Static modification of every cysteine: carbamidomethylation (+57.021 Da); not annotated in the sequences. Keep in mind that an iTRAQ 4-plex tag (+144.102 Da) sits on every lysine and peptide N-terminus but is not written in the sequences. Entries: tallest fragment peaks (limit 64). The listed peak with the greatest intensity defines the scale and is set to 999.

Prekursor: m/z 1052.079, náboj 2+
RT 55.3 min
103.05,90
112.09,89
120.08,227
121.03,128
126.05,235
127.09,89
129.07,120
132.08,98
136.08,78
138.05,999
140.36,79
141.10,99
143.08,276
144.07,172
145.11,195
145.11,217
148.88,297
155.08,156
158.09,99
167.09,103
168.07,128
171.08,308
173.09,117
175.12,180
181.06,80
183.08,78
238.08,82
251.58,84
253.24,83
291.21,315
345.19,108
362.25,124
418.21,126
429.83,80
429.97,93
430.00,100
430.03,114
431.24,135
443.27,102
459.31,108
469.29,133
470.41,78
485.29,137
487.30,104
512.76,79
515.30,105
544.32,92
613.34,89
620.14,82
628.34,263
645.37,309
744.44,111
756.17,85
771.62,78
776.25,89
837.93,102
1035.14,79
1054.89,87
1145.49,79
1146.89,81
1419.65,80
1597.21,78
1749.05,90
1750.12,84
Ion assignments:
175.12 y1 +R
431.24 y3 +QQ
544.32 y4 +I
645.37 y5 +T
744.44 y6 +V
487.30 b4
158.09 y1-NH3
628.34 y5-NH3
469.29 b4-H2O
613.34 b6-H2O
459.31 a4
112.09 imm. R-NH3
145.11 cleaved tag
Assignment: VVGSSGTQEASVLVTIQQR [very likely, 90%]
Elemental formula: C86[13C]3H155N26[15N]O31; Intensity explained: 21%; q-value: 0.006; Taxon: Homo sapiens; Measured neutral mass: 2102.143 Da

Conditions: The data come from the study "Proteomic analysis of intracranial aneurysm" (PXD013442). The sample analysed here came from Homo sapiens. Experimental condition: material: brain vessel tissue; groups in itraq mix: control and three intracranial aneurysm subgroups (pooled). The proteins underwent trypsin digestion. Acquisition: HCD on LTQ Orbitrap.